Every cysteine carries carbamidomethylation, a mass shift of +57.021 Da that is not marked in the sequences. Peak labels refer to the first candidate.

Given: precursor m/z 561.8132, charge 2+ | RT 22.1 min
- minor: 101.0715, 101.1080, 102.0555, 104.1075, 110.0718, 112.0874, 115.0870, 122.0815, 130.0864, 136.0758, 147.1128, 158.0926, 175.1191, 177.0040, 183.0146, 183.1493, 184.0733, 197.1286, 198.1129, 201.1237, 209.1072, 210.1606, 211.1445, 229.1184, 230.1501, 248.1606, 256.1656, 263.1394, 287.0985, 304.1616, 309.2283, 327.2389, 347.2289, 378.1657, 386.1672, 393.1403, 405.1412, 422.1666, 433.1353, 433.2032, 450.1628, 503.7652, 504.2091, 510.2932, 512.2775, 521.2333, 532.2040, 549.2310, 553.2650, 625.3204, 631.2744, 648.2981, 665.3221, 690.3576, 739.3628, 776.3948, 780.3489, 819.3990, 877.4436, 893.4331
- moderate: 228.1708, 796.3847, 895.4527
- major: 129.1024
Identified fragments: 101.1080 immonium K, 129.1024 y1-18, 130.0864 y1-17, 136.0758 immonium Y, 147.1128 y1, 210.1606 b2-18, 211.1445 b2-17, 228.1708 b2, 230.1501 y2-18, 248.1606 y2, 287.0985 int. GND, 304.1616 y5-18^2, 309.2283 b3-18, 327.2389 b3, 347.2289 y3, 378.1657 int. DYV, 386.1672 int. VGND, 393.1403 int. NDY, 450.1628 int. GNDY, 503.7652 y9-17^2, 510.2932 y4, 512.2775 y9^2, 625.3204 y5, 739.3628 y6, 776.3948 b7, 796.3847 y7, 877.4436 y8-18, 895.4527 y8
Likeliest peptide: VKVGNDYVTK - high, 99%
PTMs: none
Precursor mass error: +3.4 ppm
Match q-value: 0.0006
Precursor neutral mass: 1121.612 Da
Order not shown by the fragments: none

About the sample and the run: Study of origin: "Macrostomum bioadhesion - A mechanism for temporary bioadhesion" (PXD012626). The sample was sourced from Macrostomum lignano. Conditions of this sample: strain: DV1. Enzymatic digestion was performed using trypsin. Instrument: Q Exactive; fragmentation: HCD.